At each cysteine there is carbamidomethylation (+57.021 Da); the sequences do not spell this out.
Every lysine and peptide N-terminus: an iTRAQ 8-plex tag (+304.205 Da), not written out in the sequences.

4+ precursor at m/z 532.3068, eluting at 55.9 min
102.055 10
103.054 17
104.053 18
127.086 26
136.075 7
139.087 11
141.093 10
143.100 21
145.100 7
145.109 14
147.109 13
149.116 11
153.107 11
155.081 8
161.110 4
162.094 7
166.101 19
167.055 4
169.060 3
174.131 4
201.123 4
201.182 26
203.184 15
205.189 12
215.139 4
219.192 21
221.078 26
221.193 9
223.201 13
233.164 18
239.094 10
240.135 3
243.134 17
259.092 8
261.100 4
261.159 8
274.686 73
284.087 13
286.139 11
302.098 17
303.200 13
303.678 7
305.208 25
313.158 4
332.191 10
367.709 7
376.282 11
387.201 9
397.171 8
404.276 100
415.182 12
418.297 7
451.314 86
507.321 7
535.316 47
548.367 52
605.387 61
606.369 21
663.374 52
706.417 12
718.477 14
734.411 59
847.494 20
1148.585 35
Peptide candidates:
  VMAGALEGDIFIGPK [medium]
  VMAGALEGDLFIGPK [very low]
I/L variants: identical fragment masses.
Neutral mass: 2125.198 Da
Ions assigned (top candidate):
* 102.055 = E immonium
* 104.053 = M immonium
* 127.086 = int(GP-28)
* 155.081 = int(GP)
* 215.139 = int(LE-28)
* 233.164 = int(IF-28)
* 243.134 = int(LE)
* 261.159 = int(IF)
* 274.686 = y2^2
* 284.087 = int(EGD-18)
* 286.139 = int(GDI)
* 302.098 = int(EGD)
* 303.200 = y3^2
* 305.208 = whole tag
* 376.282 = a1
* 404.276 = b1
* 415.182 = int(LEGD)
* 451.314 = y1
* 507.321 = a2
* 535.316 = b2
* 548.367 = y2
* 605.387 = y3
* 663.374 = b4
* 706.417 = a5
* 718.477 = y4
* 734.411 = b5
* 847.494 = b6
* 1148.585 = b9

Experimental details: Digestion of the proteins employed trypsin. Data acquired on Q Exactive.